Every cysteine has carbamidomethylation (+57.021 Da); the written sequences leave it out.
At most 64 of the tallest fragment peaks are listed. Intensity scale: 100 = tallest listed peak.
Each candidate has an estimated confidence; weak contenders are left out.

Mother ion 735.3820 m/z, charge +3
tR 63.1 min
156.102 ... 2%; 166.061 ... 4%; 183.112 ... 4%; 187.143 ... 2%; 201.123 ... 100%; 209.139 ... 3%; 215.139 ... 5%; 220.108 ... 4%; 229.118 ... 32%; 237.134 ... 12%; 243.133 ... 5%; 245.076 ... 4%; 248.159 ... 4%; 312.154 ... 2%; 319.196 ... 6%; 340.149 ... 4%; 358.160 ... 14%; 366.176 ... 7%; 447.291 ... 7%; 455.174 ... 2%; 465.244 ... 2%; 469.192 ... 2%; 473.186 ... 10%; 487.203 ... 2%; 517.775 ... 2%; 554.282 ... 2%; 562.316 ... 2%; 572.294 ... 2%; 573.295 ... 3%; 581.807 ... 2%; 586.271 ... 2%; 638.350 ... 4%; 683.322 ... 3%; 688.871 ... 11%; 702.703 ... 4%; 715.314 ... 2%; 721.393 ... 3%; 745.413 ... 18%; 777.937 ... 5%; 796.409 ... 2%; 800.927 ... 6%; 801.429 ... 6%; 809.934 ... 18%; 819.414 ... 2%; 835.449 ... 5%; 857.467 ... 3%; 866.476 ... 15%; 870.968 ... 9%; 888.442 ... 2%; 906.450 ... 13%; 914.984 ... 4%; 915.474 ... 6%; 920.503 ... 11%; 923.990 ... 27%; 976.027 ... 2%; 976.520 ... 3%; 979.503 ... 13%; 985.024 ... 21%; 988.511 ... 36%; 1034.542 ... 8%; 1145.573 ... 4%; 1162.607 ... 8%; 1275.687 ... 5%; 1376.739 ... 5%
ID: DLEDLELTIQKSEQDKATK (0.99)
Precursor error: +1.0 ppm; Bonds covered: 15 of 18; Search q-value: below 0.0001; Precursor neutral mass: 2203.124 Da
Annotated peaks:
201.12	a2+
988.51	y17++
229.12	b2+
923.99	y16++
745.41	y13++
809.93	y14++
866.48	y15++
358.16	b3+
979.50	y17-H2O++
906.45	y8+
688.87	y12++
473.19	b4+
1162.61	y10+
1034.54	y9+
447.29	y4+
801.43	y14-NH3++
915.47	y16-NH3++
319.20	y3+
800.93	y14-H2O++
1376.74	y12+
1275.69	y11+
243.13	internal-LE
215.14	internal-LT
245.08	internal-ED
638.35	y11++
340.15	b3-H2O+
914.98	y16-H2O++
1145.57	y10-NH3+
248.16	y2+
573.30	y10-NH3++
857.47	y15-H2O++
455.17	b4-H2O+
586.27	b5+
187.14	internal-LT-CO
819.41	y7+
562.32	y5+
487.20	internal-EDLE
517.78	y9++
888.44	y8-H2O+
715.31	b6+
581.81	y10++

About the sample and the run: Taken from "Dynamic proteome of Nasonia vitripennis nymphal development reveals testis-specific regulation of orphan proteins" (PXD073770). The sample derives from Nasonia vitripennis. Digested with trypsin. The mass spectrometer was Q Exactive HF.